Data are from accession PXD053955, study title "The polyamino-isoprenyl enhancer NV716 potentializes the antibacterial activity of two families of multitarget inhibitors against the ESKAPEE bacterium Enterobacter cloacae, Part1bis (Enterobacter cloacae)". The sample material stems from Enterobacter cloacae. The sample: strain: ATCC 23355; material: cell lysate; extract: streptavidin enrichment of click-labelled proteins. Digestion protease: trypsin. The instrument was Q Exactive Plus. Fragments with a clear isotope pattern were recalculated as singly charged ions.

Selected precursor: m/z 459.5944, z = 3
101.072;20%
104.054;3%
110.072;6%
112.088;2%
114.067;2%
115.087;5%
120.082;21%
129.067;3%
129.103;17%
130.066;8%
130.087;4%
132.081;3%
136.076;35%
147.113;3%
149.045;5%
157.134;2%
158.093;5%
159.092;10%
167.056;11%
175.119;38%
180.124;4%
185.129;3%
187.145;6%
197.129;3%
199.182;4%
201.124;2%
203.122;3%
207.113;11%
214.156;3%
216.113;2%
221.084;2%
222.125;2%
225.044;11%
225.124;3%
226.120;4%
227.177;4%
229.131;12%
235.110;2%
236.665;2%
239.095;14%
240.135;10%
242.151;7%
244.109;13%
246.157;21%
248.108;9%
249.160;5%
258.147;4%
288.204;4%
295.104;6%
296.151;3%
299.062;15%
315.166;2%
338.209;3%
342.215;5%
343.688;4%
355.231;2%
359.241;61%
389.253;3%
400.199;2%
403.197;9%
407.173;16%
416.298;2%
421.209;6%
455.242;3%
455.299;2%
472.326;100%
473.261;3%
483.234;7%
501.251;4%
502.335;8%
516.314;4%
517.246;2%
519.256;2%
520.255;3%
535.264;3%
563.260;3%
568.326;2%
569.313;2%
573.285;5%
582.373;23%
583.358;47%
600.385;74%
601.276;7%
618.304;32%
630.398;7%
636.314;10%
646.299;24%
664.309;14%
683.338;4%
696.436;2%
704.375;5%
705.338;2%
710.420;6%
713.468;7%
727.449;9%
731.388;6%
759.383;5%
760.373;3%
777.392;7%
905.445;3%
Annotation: 472.326 [y4]; 600.385 [y5]; 359.241 [y3]; 583.358 [y5-17]; 175.119 [y1]; 136.076 [imm(Y)]; 646.299 [b5-18]; 246.157 [y2]; 101.072 [imm(Q)]; 407.173 [internal GWY]; 664.309 [b5]; 244.109 [internal GW]; 229.131 [y2-17]; 159.092 [imm(W)]; 240.135 [b2-18]; 636.314 [a5]; 713.468 [y6]; 777.392 [b6]; 242.151 [internal LQ]; 483.234 [b4-18]; 759.383 [b6-18]; 342.215 [y3-17]; 158.093 [y1-17]; 199.182 [internal LL-28]; 258.147 [b2]; 501.251 [b4]; 180.124 [y3^2]; 227.177 [internal LL]; 535.264 [internal KGWY]; 520.255 [internal GWYL]; 185.129 [internal LA]; 214.156 [internal LQ-28]; 905.445 [b7]; 760.373 [b6-17]; 315.166 [b3]; 112.088 [imm(R-17)]; 696.436 [y6-17]; 216.113 [internal GW-28]; 236.665 [y4^2]; 157.134 [internal LA-28]; 455.299 [y4-17]
Top hit: EKGWYLQLLAR (99%)
Molecular formula: C65H101N17O16
Monoisotopic mass: 1375.7612 Da
Mass error: +0.1 ppm
Matched intensity: 63%
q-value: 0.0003
Protein match: DEAD/DEAH box helicase family protein (HWQ14_10605, A0A7H8UE78)
Protein positions: 594-604
Neutral mass: 1375.761 Da
Order not fixed by the main ion series: E1-K2